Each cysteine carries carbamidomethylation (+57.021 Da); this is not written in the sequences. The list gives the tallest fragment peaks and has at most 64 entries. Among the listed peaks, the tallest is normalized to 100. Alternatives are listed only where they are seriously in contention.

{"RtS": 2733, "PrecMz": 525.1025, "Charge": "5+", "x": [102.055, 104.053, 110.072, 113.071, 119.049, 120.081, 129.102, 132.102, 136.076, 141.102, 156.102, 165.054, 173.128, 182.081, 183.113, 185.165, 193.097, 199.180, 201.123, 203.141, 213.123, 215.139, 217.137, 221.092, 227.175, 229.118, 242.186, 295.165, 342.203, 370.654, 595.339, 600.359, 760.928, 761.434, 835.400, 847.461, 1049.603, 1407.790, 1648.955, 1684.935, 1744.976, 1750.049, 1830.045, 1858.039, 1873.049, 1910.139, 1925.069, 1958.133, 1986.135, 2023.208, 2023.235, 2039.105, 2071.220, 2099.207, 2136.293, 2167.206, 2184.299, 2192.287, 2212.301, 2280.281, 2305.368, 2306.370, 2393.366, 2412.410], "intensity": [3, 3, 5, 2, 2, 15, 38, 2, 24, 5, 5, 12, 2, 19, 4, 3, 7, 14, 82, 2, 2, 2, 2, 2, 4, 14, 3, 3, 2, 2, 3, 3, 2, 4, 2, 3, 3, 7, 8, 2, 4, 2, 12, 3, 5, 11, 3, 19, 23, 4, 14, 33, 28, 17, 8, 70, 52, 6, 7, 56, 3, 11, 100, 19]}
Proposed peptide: DIILKNFEKLKKPRGETKGMIY - very strong
Molecular formula: C120H201N31O32S
Theoretical neutral mass: 2620.4775 Da
Precursor error: -0.5 ppm
Explained intensity: 57%
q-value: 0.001
Source protein: Proteasome activator complex subunit 1 (Psme1, P97371)
Taxon: Mus musculus
Precursor neutral mass: 2620.476 Da
Residues whose order the peaks leave open: D1-I2, F7-E8, K11-E16, T17-M20
Labelled peaks:
102.055 → immonium E
104.053 → immonium M
120.081 → immonium F
136.076 → immonium Y
182.081 → y(1)
199.180 → int II-CO
201.123 → a(2)
227.175 → int II
229.118 → b(2)
242.186 → int LK
295.165 → y(2)
342.203 → b(3)
760.928 → y(13)++
1407.790 → y(12)
1648.955 → y(14)
1910.139 → b(16)
1925.069 → y(16)
2039.105 → y(17)
2167.206 → y(18)
2280.281 → y(19)
2393.366 → y(20)

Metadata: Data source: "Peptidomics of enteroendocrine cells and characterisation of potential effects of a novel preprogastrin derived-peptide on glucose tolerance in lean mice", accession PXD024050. Species sampled: Mus musculus. The samples were not digested with a protease. Acquisition instrument: Q Exactive.